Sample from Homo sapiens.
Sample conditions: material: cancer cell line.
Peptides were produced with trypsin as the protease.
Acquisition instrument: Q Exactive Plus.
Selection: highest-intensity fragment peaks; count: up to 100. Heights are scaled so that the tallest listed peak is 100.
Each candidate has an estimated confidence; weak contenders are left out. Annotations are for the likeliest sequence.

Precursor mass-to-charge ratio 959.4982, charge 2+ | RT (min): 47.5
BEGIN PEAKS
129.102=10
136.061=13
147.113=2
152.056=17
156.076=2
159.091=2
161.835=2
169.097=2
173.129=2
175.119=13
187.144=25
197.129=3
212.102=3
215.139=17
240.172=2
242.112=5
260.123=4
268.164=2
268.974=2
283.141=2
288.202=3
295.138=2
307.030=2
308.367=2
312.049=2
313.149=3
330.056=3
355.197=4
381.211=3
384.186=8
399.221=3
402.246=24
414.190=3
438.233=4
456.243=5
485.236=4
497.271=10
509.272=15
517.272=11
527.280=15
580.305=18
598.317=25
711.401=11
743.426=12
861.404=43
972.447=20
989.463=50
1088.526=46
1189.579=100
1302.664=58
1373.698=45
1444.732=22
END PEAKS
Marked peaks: y1 (175.12); y2 (288.20); y3 (402.25); y4 (517.27); y7 (861.40); y8 (989.46); y9 (1088.53); y10 (1189.58); y11 (1302.66); y12 (1373.70); y13 (1444.73); b2 (215.14); b2-H2O (197.13); b4-H2O (355.20); b5-H2O (456.24); b6-H2O (527.28); b7-H2O (598.32); b8-H2O (711.40); a2 (187.14); int(TGT-H2O) (242.11); int(TGT) (260.12)
Rank 1: TLTGTAALTVQSQEDNLR
Posterior probability: 0.99
Elemental formula: C79H136N24O31 | Calculated mass: 1916.9803 Da | Precursor error: +0.8 ppm | Intensity explained: 75% | Protein match: Leukotriene A-4 hydrolase (LTA4H, P09960) | Taxon: Homo sapiens | Order not shown by the fragments: T1-L2, T3-T5, S12-E14